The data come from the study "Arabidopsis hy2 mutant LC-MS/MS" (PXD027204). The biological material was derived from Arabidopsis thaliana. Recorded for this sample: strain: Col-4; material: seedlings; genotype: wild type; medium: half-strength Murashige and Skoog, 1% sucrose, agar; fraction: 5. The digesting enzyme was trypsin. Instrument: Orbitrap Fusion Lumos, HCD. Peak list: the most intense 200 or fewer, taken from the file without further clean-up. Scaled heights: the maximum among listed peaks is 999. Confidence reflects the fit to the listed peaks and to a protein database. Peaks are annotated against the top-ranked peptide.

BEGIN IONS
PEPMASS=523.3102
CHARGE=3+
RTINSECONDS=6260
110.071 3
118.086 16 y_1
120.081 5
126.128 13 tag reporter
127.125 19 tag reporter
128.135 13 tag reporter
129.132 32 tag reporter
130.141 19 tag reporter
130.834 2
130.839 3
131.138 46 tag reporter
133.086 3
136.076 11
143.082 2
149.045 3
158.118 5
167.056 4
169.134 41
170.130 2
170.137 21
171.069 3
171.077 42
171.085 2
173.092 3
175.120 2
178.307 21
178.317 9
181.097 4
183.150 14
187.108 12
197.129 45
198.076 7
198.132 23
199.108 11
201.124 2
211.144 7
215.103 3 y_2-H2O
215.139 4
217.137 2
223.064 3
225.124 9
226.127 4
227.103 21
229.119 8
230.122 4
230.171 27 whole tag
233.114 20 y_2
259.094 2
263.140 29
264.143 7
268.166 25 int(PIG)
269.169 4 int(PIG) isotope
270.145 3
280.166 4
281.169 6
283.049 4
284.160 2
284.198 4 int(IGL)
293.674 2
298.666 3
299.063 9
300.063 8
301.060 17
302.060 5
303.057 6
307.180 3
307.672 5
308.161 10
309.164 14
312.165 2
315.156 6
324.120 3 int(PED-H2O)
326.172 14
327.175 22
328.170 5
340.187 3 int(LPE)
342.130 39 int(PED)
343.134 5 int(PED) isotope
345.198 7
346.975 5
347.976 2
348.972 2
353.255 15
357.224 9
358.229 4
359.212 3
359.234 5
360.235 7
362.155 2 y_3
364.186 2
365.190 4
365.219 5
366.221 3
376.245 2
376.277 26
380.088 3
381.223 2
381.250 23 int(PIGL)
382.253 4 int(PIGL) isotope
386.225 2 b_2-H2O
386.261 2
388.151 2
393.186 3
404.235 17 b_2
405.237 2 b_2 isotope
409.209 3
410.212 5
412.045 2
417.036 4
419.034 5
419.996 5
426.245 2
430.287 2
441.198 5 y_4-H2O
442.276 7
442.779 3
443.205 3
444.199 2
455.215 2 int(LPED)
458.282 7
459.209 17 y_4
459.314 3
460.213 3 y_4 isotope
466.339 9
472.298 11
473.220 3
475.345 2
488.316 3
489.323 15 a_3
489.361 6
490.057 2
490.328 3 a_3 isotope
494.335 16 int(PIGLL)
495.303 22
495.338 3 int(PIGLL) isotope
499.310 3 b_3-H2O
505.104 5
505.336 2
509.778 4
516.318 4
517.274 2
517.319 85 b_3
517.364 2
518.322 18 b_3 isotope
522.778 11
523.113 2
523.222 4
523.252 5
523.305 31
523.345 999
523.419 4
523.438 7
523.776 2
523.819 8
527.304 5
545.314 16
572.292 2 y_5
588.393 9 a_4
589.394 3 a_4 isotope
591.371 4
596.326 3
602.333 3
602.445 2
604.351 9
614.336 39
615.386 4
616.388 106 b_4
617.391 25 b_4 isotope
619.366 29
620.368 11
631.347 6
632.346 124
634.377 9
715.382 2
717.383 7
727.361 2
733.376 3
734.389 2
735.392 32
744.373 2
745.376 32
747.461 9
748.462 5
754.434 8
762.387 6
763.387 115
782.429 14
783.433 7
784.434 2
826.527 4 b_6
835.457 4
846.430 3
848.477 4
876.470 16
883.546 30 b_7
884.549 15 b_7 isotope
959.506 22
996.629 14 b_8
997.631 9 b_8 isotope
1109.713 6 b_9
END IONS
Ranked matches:
- (tmt)-SSLVPIGLLPEDV: confident
Modifications: a TMT 6/10/11-plex tag on the N-terminus; Molecular formula: C69[13C]4H123N14[15N]O22; Monoisotopic mass: 1566.9072 Da; Error: +1.0 ppm; Matched intensity: 23%